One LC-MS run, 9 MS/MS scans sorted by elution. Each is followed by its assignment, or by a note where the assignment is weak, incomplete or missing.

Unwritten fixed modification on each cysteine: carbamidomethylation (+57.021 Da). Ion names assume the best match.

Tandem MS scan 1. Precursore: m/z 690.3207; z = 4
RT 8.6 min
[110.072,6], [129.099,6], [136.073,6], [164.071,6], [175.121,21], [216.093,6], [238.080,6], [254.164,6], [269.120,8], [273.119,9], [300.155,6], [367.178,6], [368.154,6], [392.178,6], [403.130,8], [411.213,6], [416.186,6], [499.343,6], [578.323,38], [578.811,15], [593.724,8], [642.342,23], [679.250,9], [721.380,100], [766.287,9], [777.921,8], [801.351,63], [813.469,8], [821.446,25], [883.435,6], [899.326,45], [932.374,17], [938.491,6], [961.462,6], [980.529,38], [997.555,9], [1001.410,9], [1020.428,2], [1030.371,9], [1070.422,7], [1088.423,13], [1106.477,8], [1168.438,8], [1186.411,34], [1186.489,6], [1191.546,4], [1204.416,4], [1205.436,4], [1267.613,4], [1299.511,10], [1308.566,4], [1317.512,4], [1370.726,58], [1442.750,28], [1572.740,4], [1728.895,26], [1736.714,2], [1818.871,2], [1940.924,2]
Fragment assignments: y_1 at 175.121 | int SQG at 273.119 | b_4-H3PO4 at 411.213 | y_11^2+ at 578.323 | b_11-H2O^2+ at 593.724 | y_12^2+ at 642.342 | b_6-H2O at 679.250 | y_14^2+ at 721.380 | b_7-H2O at 766.287 | y_15^2+ at 777.921 | b_8-H3PO4 at 801.351 | y_7 at 813.469 | y_16^2+ at 821.446 | b_8 at 899.326 | b_9-H3PO4 at 932.374 | y_9-NH3 at 980.529 | y_9 at 997.555 | b_9 at 1030.371 | b_11-H2O at 1186.411 | b_11 at 1204.416 | b_12-H2O at 1299.511 | b_12 at 1317.512 | y_13 at 1370.726 | y_17 at 1728.895
Proposed sequence: RNAS(ph)TSSDMSSLASQGTPSNSAPLRR
Assignment confidence: 0.60
Also possible: RNAST(ph)SSDMSSLASQGTPSNSAPLRR - 0.15; RNASTS(ph)SDMSSLASQGTPSNSAPLRR - 0.10
Measured neutral mass: 2757.254 Da

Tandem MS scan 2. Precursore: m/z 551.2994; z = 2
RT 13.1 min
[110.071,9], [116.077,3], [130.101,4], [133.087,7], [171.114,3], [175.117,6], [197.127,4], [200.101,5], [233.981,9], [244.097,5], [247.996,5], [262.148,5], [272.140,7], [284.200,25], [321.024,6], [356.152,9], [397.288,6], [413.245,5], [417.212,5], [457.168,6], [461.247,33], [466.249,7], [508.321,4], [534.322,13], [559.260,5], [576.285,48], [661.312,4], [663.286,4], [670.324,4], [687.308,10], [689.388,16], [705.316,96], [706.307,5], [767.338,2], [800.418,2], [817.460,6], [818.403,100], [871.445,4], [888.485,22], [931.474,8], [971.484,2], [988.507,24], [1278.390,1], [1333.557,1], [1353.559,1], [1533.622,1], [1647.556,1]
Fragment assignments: b_2 at 171.114 | y_1 at 175.117 | y_2-NH3 at 272.140 | b_3 at 284.200 | b_4 at 397.288 | y_4 at 461.247 | y_8^2+ at 466.249 | b_5-H2O at 508.321 | y_5 at 576.285 | y_6-H2O at 687.308 | y_6 at 705.316 | y_7 at 818.403 | y_8 at 931.474 | y_9-NH3 at 971.484 | y_9 at 988.507
Proposed sequence: LGIIEDATNR
Assignment confidence: 0.99
Formula: C46H80N14O17; Theoretical neutral mass: 1100.5826 Da; Share of listed intensity explained: 68%; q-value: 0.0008; Measured neutral mass: 1100.584 Da

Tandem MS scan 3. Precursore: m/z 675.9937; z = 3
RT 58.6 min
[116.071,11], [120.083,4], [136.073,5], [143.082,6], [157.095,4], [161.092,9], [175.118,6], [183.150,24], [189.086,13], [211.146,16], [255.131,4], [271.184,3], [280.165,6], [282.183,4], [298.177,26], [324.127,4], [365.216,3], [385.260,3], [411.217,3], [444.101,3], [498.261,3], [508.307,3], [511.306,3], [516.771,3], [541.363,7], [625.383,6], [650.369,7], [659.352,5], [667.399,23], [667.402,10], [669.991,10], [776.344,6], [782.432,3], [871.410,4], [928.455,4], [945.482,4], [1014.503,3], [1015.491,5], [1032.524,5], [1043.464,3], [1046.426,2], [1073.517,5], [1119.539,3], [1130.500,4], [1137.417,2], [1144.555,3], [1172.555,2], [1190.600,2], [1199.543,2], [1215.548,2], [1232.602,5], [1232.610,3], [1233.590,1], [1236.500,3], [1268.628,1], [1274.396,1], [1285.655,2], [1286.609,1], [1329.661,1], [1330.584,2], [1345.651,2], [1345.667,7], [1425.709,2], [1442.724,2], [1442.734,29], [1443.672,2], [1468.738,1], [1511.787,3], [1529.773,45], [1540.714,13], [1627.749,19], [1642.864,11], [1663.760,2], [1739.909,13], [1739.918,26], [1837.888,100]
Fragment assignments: imm. Y at 136.073 | a_2 at 161.092 | y_1 at 175.118 | int PL-CO at 183.150 | b_2 at 189.086 | int PL at 211.146 | y_4^2+ at 271.184 | int PLS-H2O at 280.165 | int PLA at 282.183 | int PLS at 298.177 | y_9-H3PO4^2+ at 516.771 | y_4 at 541.363 | y_6-H3PO4 at 667.399 | prec-H2O^3+ at 669.991 | y_7-H3PO4 at 782.432 | y_8-H3PO4 at 945.482 | y_9-H3PO4 at 1032.524 | y_8 at 1043.464 | y_9 at 1130.500 | y_11-H3PO4 at 1232.602 | y_11 at 1330.584 | y_12-H3PO4 at 1345.667 | y_13-H3PO4 at 1442.734 | y_12 at 1443.672 | y_14-H3PO4 at 1529.773 | y_13 at 1540.714 | y_14 at 1627.749 | y_15-H3PO4 at 1642.864 | y_16-H3PO4 at 1739.909 | y_16 at 1837.888
Proposed sequence: STPLSPLAESYDGS(ph)PLRR
Assignment confidence: 0.99
Formula: C84H137N24O32P; Theoretical neutral mass: 2024.9568 Da; Share of listed intensity explained: 70%; Measured neutral mass: 2024.959 Da

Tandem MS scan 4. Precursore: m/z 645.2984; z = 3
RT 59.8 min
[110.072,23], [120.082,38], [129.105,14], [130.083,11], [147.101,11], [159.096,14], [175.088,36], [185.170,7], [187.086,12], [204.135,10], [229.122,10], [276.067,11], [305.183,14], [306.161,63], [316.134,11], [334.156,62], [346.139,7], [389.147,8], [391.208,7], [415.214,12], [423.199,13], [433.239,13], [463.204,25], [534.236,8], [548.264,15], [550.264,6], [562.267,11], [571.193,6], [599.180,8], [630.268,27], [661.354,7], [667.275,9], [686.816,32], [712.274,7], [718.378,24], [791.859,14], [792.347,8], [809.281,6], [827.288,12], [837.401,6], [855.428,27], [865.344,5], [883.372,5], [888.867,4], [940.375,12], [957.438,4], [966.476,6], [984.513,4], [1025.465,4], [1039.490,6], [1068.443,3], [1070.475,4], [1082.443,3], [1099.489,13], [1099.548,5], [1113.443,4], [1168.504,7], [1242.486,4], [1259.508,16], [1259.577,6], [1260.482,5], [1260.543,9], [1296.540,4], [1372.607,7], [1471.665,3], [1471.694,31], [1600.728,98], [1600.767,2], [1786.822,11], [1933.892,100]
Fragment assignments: imm. H at 110.072 | imm. F at 120.082 | y_2 at 204.135 | int CD at 276.067 | y_3 at 305.183 | a_2 at 306.161 | b_2 at 334.156 | int ICD at 389.147 | int HGID at 423.199 | y_4 at 433.239 | b_3 at 463.204 | y_5 at 548.264 | y_10^2+ at 550.264 | b_4 at 562.267 | y_11^2+ at 630.268 | y_6 at 661.354 | y_12^2+ at 686.816 | y_7 at 718.378 | y_14-H2O^2+ at 791.859 | y_14-NH3^2+ at 792.347 | y_8 at 855.428 | y_9-H2O at 966.476 | y_10 at 1099.489 | y_11-NH3 at 1242.486 | y_11 at 1259.508 | y_12 at 1372.607 | y_13 at 1471.694 | y_14 at 1600.728 | y_15 at 1786.822 | prec at 1933.892
Proposed sequence: FWEVICDEHGIDQTGK
Assignment confidence: 0.99
Formula: C85H124N22O28S; Theoretical neutral mass: 1932.8676 Da; Share of listed intensity explained: 70%; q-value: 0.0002; Measured neutral mass: 1932.873 Da

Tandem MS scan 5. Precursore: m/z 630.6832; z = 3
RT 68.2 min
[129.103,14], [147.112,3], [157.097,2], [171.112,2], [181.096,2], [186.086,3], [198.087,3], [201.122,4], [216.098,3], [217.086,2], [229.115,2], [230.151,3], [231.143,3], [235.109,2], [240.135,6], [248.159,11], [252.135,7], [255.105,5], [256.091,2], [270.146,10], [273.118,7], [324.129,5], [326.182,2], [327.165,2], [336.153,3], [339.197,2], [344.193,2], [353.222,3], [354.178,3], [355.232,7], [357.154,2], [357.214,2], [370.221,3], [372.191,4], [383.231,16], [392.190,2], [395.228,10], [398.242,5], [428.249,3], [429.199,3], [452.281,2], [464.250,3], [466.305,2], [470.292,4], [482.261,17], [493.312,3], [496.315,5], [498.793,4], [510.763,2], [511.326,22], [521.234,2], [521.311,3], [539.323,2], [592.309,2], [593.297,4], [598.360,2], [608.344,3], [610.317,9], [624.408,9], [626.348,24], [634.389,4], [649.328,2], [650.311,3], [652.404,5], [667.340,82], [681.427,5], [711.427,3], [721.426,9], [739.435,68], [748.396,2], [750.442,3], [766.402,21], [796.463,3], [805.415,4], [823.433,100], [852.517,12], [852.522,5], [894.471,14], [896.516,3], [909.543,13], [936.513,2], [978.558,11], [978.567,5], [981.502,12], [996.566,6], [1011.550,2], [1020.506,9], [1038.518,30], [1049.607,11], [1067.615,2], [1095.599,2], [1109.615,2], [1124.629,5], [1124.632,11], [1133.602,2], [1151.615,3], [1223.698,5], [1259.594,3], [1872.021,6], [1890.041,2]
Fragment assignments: y_1-H2O at 129.103 | y_1 at 147.112 | int GV at 157.097 | int IG at 171.112 | int GQ at 186.086 | int QS-H2O at 198.087 | a_2 at 201.122 | int QS at 216.098 | b_2 at 229.115 | y_2-H2O at 230.151 | int SF at 235.109 | y_2 at 248.159 | int PTA-H2O at 252.135 | int PTA at 270.146 | int GQS at 273.118 | int SFT at 336.153 | b_3-H2O at 339.197 | int ALIG at 355.232 | b_3 at 357.214 | b_7^2+ at 370.221 | int PTAL at 383.231 | y_3 at 395.228 | int KPTA at 398.242 | y_4-H2O at 464.250 | y_4 at 482.261 | int PTALI at 496.315 | b_10^2+ at 498.793 | y_11-H2O^2+ at 510.763 | y_5-H2O at 592.309 | y_5-NH3 at 593.297 | b_6-H2O at 608.344 | y_5 at 610.317 | b_6 at 626.348 | y_6-H2O at 649.328 | y_6-NH3 at 650.311 | y_6 at 667.340 | b_7-H2O at 721.426 | b_7 at 739.435 | b_16^2+ at 748.396 | y_7 at 766.402 | y_8-H2O at 805.415 | y_8 at 823.433 | b_8 at 852.517 | y_9 at 894.471 | b_9 at 909.543 | b_10-H2O at 978.558 | y_10 at 981.502 | b_10 at 996.566 | y_11-H2O at 1020.506 | y_11 at 1038.518 | b_11-H2O at 1049.607 | b_11 at 1067.615 | b_12 at 1124.632 | y_12-H2O at 1133.602 | y_12 at 1151.615 | b_13 at 1223.698 | prec at 1890.041
Proposed sequence: DIKPTALIGSAGVGQSFTK
Assignment confidence: 0.99
Formula: C84H140N22O27; Theoretical neutral mass: 1889.0258 Da; Share of listed intensity explained: 79%; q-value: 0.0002; Measured neutral mass: 1889.028 Da

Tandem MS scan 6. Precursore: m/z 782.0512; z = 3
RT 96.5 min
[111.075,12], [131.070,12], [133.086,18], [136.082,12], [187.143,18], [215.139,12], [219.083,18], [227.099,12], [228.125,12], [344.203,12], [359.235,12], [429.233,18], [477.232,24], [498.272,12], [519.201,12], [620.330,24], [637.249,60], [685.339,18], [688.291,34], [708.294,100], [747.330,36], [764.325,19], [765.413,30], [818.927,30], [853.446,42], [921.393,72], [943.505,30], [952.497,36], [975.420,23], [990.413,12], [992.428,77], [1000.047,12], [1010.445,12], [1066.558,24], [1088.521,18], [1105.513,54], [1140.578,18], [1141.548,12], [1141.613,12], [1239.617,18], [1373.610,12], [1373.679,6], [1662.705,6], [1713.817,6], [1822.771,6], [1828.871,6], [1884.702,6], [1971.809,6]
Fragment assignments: a_2 at 187.143 | b_2 at 215.139 | y_4 at 477.232 | y_5 at 637.249 | b_6 at 685.339 | y_6 at 708.294 | b_8 at 853.446 | y_8 at 921.393 | y_9-NH3 at 975.420 | y_9 at 992.428 | y_10 at 1105.513 | b_12 at 1239.617 | y_13-NH3 at 1373.610
Proposed sequence: TIEVQNPATGEVLANVACMGNR
Assignment confidence: 0.90
Formula: C96H162N30O34S2; Theoretical neutral mass: 2343.1311 Da; Share of listed intensity explained: 49%; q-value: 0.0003; Measured neutral mass: 2343.132 Da

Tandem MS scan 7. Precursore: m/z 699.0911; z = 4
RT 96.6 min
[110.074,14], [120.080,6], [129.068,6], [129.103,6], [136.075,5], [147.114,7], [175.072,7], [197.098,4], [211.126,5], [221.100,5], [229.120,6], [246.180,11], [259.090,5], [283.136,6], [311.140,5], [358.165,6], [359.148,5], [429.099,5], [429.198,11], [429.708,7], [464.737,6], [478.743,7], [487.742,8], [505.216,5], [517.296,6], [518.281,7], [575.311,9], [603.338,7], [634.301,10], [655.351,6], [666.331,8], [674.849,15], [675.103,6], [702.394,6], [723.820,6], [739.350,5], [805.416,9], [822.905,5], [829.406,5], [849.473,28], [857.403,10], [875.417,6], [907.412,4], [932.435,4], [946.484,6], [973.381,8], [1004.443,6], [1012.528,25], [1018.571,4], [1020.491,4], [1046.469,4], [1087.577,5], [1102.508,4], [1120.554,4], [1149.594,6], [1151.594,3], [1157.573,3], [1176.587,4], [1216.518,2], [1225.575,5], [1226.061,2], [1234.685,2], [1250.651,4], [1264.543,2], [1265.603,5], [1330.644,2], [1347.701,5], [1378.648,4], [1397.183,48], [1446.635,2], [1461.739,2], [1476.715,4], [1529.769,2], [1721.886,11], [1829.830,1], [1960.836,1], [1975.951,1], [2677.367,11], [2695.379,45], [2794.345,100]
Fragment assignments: imm. H at 110.074 | imm. F at 120.080 | y_1-H2O at 129.103 | imm. Y at 136.075 | y_1 at 147.114 | b_2 at 175.072 | y_2 at 246.180 | b_4 at 429.099 | b_10-H3PO4^2+ at 487.742 | y_9^2+ at 575.311 | y_5 at 603.338 | b_13-H3PO4^2+ at 674.849 | y_6 at 702.394 | b_13^2+ at 723.820 | y_7 at 849.473 | b_9-H3PO4 at 875.417 | b_9 at 973.381 | y_8 at 1012.528 | b_18^2+ at 1046.469 | b_11-H3PO4 at 1087.577 | y_9 at 1149.594 | b_21-NH3^2+ at 1216.518 | b_22-H3PO4^2+ at 1225.575 | y_10 at 1250.651 | b_22-H2O^2+ at 1265.603 | y_11-NH3 at 1330.644 | y_11 at 1347.701 | b_13 at 1446.635 | y_12 at 1461.739 | y_14 at 1721.886
Proposed sequence: SSSS(ph)PRGPHVIFNPTHYFVEEVVK
Assignment confidence: 0.70
Also possible: SSS(ph)SPRGPHVIFNPTHYFVEEVVK - 0.25
Measured neutral mass: 2792.335 Da

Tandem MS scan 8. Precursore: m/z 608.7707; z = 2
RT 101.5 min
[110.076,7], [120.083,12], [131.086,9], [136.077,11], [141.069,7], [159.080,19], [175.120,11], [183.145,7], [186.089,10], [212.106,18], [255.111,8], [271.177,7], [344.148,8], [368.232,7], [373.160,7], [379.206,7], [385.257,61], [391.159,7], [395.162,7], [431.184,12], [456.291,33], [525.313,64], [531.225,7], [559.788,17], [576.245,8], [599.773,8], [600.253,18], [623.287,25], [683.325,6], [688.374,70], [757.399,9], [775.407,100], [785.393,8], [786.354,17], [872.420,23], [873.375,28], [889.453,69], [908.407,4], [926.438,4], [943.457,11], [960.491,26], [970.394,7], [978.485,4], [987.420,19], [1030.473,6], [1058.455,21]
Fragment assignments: imm. Y at 136.077 | y_1 at 175.120 | b_3-H2O at 212.106 | y_2-NH3 at 271.177 | b_4 at 344.148 | y_3-NH3 at 368.232 | y_3 at 385.257 | b_5 at 431.184 | y_4 at 456.291 | y_5-H3PO4 at 525.313 | prec-H3PO4^2+ at 559.788 | b_6-H2O at 576.245 | prec-H2O^2+ at 599.773 | prec-NH3^2+ at 600.253 | y_5 at 623.287 | y_6-H3PO4 at 688.374 | y_7-H3PO4 at 775.407 | y_6 at 786.354 | y_7 at 873.375 | y_8-H3PO4 at 889.453 | y_9-H3PO4 at 960.491 | y_8-NH3 at 970.394 | y_8 at 987.420 | y_9 at 1058.455
Proposed sequence: ASANSYS(ph)APIR
Assignment confidence: 0.99
Formula: C48H78N15O20P; Theoretical neutral mass: 1215.5285 Da; Share of listed intensity explained: 78%; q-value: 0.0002; Measured neutral mass: 1215.527 Da

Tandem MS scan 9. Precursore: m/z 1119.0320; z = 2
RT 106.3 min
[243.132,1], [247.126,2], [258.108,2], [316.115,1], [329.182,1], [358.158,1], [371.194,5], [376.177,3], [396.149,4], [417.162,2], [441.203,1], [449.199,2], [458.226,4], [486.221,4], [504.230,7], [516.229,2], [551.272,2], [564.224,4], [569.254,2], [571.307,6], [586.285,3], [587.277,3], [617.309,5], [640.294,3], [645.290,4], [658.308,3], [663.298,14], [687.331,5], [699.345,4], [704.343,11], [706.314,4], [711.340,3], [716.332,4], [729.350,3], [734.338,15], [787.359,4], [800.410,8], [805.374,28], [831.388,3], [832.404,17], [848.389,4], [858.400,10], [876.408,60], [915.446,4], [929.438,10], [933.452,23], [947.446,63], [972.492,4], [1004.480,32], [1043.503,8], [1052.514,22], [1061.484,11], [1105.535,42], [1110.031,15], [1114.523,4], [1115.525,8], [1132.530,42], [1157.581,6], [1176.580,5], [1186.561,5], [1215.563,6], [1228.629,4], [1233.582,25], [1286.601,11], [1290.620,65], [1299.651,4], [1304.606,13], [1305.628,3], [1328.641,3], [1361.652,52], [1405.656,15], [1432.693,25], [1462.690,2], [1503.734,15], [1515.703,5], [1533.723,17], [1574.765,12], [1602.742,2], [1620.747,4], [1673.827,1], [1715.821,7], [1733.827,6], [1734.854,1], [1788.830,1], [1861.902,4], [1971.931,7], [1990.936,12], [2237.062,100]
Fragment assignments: int EI at 243.132 | y_2 at 247.126 | int QE at 258.108 | int AED at 316.115 | int SLQ at 329.182 | y_3-H2O at 358.158 | int LQE at 371.194 | y_3 at 376.177 | int TAED at 417.162 | b_4 at 449.199 | int SLQE at 458.226 | y_4-H2O at 486.221 | y_4 at 504.230 | b_5 at 564.224 | y_5 at 617.309 | b_6-H2O at 645.290 | b_6 at 663.298 | y_6-NH3 at 687.331 | y_6 at 704.343 | b_7-H2O at 716.332 | b_7 at 734.338 | b_8-H2O at 787.359 | b_8 at 805.374 | y_8 at 832.404 | b_9-H2O at 858.400 | b_9 at 876.408 | y_9-H2O at 915.446 | b_10-H2O at 929.438 | y_9 at 933.452 | b_10 at 947.446 | b_11 at 1004.480 | b_12 at 1061.484 | y_11 at 1105.535 | prec-H2O^2+ at 1110.031 | b_13-H2O at 1114.523 | b_13 at 1132.530 | y_12 at 1176.580 | b_14-H2O at 1215.563 | b_14 at 1233.582 | b_15-H2O at 1286.601 | y_14 at 1290.620 | b_15 at 1304.606 | y_15 at 1361.652 | b_16 at 1405.656 | y_16 at 1432.693 | b_17 at 1462.690 | y_17 at 1503.734 | b_18-H2O at 1515.703 | b_18 at 1533.723 | y_18 at 1574.765 | b_19-H2O at 1602.742 | b_19 at 1620.747 | y_19 at 1673.827 | b_20-H2O at 1715.821 | b_20 at 1733.827 | y_20 at 1788.830 | b_21 at 1861.902 | y_22-NH3 at 1971.931 | b_22 at 1990.936 | prec at 2237.062
Proposed sequence: FTAEDVAAAAGGATATGASLQEID
Assignment confidence: 0.99
Formula: C94H149N25O38; Theoretical neutral mass: 2236.0495 Da; Share of listed intensity explained: 87%; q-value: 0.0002; Measured neutral mass: 2236.049 Da

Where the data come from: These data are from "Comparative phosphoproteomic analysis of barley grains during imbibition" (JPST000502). Sample conditions: organism: Hordeum vulgare; strain: Golden Promise; material: embryo; extract: phosphopeptide enrichment (HAMMOC, titania). Proteins were proteolysed with trypsin. Instrument used: TripleTOF 5600.